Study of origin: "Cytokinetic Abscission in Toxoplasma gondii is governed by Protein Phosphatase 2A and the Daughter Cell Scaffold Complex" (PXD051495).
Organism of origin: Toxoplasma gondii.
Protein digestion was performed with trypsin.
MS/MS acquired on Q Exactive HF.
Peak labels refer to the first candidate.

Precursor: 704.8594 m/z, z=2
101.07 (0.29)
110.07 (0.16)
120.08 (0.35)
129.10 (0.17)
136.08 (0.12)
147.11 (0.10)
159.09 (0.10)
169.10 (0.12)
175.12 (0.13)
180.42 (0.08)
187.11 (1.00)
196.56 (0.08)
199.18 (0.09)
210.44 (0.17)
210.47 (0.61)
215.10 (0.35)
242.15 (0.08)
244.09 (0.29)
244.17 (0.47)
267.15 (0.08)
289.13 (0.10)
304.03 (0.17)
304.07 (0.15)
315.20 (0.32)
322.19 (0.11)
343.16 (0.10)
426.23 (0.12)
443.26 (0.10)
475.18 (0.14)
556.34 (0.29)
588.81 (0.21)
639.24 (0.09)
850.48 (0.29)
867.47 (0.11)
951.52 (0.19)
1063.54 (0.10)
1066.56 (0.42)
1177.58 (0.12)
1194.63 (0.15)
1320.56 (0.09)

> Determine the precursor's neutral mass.
Using (m/z − 1.00728) × 2, the mass is 1407.704 Da.

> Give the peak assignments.
187.11: a2
244.17: y2
1066.56: y9
215.10: b2
120.08: imm(F)
315.20: y3
556.34: y5
850.48: y7
101.07: imm(Q)
244.09: internal QD
588.81: y10-H2O²⁺
951.52: y8
129.10: y1-H2O
1194.63: y10
426.23: y4-NH3
1177.58: y10-NH3
169.10: internal AP
147.11: y1
343.16: b3
443.26: y4
242.15: internal LQ

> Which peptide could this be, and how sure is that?
DVQDTFFLQAPK, confident

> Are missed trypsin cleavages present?
No.

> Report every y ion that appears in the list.
y1, y2, y3, y4, y5, y7, y8, y9 and y10.

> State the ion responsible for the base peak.
The m/z 187.11 peak is a2, meaning the first 2 residues (DV), charge 1+, minus CO.

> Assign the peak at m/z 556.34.
The ion y5 gives the peak at m/z 556.34; it corresponds to the last 5 residues (LQAPK), charge 1+.